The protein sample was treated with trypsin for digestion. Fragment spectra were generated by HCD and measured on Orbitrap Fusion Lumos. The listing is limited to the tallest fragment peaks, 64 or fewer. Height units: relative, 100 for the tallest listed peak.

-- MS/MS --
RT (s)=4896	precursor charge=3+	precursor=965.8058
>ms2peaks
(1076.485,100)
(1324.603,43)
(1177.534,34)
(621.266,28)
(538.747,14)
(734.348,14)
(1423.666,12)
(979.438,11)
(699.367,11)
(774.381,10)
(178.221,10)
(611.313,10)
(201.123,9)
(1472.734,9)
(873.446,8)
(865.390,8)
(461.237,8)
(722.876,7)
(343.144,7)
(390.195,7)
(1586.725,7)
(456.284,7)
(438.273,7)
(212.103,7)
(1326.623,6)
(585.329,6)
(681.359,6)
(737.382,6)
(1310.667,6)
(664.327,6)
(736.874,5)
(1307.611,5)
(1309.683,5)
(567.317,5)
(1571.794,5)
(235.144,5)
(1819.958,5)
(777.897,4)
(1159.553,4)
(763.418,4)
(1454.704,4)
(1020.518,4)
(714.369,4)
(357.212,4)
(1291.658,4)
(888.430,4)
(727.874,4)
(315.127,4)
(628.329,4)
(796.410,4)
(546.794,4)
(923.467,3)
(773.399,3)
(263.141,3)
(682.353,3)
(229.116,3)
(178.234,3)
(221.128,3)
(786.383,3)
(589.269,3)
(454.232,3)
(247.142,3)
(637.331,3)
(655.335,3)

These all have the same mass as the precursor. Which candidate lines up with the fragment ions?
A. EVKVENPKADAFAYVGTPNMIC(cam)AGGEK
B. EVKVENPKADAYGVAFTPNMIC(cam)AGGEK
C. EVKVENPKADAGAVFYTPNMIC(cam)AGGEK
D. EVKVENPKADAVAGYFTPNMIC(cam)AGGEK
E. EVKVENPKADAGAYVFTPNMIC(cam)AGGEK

Answer: E

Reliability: 0.99
Annotation: 201.123 [a2] | 212.103 [int. NP] | 229.116 [b2] | 247.142 [int. VF] | 315.127 [int. ADAG] | 343.144 [int. PNM] | 357.212 [b3] | 390.195 [y4] | 438.273 [b4-H2O] | 456.284 [b4] | 461.237 [y5] | 538.747 [y10^2] | 546.794 [b10-H2O^2] | 567.317 [b5-H2O] | 585.329 [b5] | 589.269 [y11^2] | 611.313 [b12-NH3^2] | 621.266 [y6] | 655.335 [b13^2] | 681.359 [b6-H2O] | 682.353 [b6-NH3] | 699.367 [b6] | 727.874 [b14-H2O^2] | 734.348 [y7] | 736.874 [b14^2] | 737.382 [b14^2 M+1] | 777.897 [b15-NH3^2] | 796.410 [b7] | 865.390 [y8] | 979.438 [y9] | 1076.485 [y10] | 1177.534 [y11] | 1291.658 [b13-H2O] | 1309.683 [b13] | 1324.603 [y12] | 1423.666 [y13] | 1454.704 [b14-H2O] | 1472.734 [b14] | 1571.794 [b15] | 1586.725 [y14]